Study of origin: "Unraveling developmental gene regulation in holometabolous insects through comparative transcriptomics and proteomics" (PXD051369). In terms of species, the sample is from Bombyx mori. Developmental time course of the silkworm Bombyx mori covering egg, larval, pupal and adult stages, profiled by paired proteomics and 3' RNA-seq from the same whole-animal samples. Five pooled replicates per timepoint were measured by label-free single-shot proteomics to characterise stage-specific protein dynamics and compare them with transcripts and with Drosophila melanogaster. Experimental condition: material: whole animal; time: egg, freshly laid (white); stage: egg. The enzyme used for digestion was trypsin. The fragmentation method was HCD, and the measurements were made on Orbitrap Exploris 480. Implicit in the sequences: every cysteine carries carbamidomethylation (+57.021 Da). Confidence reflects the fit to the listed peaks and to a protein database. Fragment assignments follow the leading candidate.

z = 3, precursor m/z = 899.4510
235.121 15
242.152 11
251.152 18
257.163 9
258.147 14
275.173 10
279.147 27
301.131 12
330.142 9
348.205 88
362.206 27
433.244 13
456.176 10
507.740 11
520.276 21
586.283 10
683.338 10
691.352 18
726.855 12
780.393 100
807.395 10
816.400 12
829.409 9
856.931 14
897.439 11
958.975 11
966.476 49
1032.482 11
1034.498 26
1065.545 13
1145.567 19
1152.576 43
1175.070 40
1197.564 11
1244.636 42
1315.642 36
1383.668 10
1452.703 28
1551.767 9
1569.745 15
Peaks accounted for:
275.173,y2
362.206,y3
433.244,y4
520.276,y5
683.338,y6
780.393,y7
966.476,y8
1065.545,y9
1152.576,y10
1315.642,y11
1452.703,y12
726.855,y12++
1551.767,y13
1175.070,y20++
348.205,b3
1032.482,b9
1145.567,b10
1244.636,b11
691.352,b12++
816.400,b14++
958.975,b16++
257.163,y2-H2O
258.147,y2-NH3
507.740,b9-H2O++
807.395,b14-H2O++
856.931,b15-H2O++
235.121,int(HP)
251.152,int(LH)
301.131,int(HY)
456.176,int(PDQD)
Best hit: PLHPDQDQTLVHYSVWPYSASQK
Match confidence: secure
Other candidates: n/a
Mods: none
Chemical formula: C123H178N32O37
Mass error: +10.4 ppm
Matched intensity: 84%
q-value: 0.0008
Peptide ends: one end was not made by the enzyme
Order taken from the database: P1-H3, P4-T9, Q22-K23